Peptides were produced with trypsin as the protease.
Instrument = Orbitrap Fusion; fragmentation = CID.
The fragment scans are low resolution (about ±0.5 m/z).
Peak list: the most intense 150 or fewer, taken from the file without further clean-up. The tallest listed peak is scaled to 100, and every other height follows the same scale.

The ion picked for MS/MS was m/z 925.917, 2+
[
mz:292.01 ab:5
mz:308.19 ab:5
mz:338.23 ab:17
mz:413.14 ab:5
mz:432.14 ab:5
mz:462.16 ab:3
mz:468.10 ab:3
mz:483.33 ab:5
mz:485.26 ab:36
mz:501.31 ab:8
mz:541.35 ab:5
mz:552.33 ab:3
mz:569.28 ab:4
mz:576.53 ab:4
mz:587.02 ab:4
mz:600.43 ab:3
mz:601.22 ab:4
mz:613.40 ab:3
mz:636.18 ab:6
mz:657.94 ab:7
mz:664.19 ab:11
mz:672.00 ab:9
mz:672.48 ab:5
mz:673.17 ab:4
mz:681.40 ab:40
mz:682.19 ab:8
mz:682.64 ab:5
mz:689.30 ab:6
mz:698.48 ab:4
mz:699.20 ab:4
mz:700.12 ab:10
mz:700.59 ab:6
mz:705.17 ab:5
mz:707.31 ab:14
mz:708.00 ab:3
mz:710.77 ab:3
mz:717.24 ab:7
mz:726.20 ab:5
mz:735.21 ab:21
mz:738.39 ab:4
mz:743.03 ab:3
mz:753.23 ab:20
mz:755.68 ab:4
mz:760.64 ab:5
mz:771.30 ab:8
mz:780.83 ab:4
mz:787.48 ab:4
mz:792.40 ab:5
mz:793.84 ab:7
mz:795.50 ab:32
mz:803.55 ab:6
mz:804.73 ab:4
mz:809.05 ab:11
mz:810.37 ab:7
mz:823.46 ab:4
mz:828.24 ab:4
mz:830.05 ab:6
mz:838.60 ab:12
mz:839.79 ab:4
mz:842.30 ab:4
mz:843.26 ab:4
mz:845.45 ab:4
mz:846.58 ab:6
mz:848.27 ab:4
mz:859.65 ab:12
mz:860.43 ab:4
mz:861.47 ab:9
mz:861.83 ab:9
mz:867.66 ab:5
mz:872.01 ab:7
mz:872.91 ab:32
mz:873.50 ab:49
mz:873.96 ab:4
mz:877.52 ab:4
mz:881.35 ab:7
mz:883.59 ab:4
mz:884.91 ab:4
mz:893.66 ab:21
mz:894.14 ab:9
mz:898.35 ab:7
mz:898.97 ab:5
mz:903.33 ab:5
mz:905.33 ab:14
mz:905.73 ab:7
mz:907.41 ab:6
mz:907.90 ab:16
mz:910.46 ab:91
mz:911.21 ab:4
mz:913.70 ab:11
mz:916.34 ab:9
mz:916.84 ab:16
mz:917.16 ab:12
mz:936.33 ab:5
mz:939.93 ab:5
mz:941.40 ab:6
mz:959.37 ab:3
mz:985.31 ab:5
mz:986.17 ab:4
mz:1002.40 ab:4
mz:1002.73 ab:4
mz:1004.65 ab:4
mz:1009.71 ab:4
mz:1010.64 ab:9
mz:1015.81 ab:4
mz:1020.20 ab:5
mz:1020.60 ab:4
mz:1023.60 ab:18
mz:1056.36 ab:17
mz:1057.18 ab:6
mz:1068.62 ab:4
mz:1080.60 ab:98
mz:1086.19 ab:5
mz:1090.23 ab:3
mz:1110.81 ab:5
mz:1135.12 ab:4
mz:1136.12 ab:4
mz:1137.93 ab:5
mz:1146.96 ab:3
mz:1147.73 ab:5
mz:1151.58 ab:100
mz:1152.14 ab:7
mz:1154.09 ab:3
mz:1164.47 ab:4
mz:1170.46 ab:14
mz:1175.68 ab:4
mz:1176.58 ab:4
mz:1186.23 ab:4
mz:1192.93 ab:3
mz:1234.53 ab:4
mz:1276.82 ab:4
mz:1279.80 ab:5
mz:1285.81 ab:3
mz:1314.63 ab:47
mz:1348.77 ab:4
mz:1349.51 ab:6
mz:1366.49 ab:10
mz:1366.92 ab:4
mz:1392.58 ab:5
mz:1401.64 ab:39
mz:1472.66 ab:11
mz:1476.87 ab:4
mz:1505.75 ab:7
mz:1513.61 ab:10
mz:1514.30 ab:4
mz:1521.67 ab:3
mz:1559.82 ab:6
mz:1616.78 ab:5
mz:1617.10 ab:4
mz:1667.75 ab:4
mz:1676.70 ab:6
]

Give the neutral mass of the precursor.
It is 1849.819 Da, since (m/z − 1.00728) × 2 gives that value.

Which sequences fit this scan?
{"SM(ox)GSASYAGIDNPVFYR": 0.99}

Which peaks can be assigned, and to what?
292.01 = b3, 338.23 = y2, 432.14 = b5-H2O, 485.26 = y3, 681.40 = y5, 753.23 = b8-H2O, 771.30 = b8, 795.50 = y6, 809.05 = y15^2, 810.37 = b9-H2O, 828.24 = b9, 873.50 = y16-H2O^2, 910.46 = y7, 916.84 = prec-H2O^2, 941.40 = b10, 1023.60 = y8, 1056.36 = b11, 1057.18 = b11 13C, 1080.60 = y9, 1151.58 = y10, 1170.46 = b12, 1314.63 = y11, 1366.49 = b14, 1401.64 = y12, 1472.66 = y13, 1513.61 = b15, 1559.82 = y14, 1616.78 = y15, 1676.70 = b16

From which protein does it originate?
NAD(P) transhydrogenase, mitochondrial (AB1Y20_001722, A0AB34K939), residues 1052 to 1068.

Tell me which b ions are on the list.
b3, b8, b9, b10, b11, b12, b14, b15 and b16.